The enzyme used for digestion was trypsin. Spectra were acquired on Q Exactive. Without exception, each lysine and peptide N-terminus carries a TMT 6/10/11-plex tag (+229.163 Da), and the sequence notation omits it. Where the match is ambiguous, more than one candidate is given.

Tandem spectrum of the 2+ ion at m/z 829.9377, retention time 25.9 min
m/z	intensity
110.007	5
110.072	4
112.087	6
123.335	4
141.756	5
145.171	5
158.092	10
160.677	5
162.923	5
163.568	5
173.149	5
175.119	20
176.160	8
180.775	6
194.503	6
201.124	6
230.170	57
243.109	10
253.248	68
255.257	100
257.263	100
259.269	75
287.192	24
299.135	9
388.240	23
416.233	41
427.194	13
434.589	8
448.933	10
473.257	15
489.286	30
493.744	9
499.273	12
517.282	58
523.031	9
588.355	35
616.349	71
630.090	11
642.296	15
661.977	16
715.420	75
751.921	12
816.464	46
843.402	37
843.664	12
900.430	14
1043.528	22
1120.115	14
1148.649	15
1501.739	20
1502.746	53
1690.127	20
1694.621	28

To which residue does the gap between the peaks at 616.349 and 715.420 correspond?
The separation is 99.071, consistent with valine (V) at residue mass 99.068.

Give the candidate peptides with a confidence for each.
GETVVTPSNQNQR [0.99]

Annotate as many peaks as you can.
112.087 → Imm-R-NH3
158.092 → y1-NH3
175.119 → y1
230.170 → whole tag
287.192 → b1
299.135 → int. PSN
388.240 → a2
416.233 → b2
427.194 → int. PSNQ
489.286 → a3
499.273 → b3-H2O
517.282 → b3
588.355 → a4
616.349 → b4
642.296 → y5-NH3
715.420 → b5
816.464 → b6
843.402 → y7
1043.528 → y9

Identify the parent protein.
Low-temperature-induced 65 kDa protein (KIW84_012911, A0A9D5BIT4, Pisum sativum), residues 808 to 820.

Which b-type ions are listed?
b1, b2, b3, b4, b5 and b6.